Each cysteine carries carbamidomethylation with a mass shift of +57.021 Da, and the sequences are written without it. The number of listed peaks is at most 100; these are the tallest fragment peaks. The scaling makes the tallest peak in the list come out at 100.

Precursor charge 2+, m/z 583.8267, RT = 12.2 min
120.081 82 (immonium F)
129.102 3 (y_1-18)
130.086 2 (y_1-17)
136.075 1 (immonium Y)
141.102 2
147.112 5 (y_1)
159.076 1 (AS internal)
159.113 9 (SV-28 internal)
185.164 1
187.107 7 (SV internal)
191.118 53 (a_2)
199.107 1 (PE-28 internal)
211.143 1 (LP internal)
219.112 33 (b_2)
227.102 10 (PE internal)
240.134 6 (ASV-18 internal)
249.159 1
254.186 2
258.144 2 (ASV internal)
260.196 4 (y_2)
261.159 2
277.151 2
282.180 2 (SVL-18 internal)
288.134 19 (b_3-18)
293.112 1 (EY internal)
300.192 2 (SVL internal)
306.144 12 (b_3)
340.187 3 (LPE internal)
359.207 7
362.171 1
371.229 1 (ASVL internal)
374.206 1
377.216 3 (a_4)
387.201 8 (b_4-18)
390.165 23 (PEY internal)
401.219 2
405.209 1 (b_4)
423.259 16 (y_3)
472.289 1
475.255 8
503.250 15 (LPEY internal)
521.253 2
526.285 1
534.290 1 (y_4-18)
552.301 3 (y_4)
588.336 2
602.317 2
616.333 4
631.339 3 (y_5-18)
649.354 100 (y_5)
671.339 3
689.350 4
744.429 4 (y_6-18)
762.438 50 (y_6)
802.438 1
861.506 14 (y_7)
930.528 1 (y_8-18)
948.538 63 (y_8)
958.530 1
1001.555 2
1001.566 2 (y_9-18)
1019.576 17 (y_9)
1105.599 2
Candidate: FASVLPEYLK
Chance of being right: 99%
PTMs: none
Formula: C57H87N11O15
Theoretical neutral mass: 1165.6383 Da
Mass error: +0.5 ppm
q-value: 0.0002
Precursor neutral mass: 1165.639 Da

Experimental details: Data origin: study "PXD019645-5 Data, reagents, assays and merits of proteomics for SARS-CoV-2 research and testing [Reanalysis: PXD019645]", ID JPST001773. Peptides were produced with trypsin as the protease. The instrument used was Orbitrap Fusion Lumos.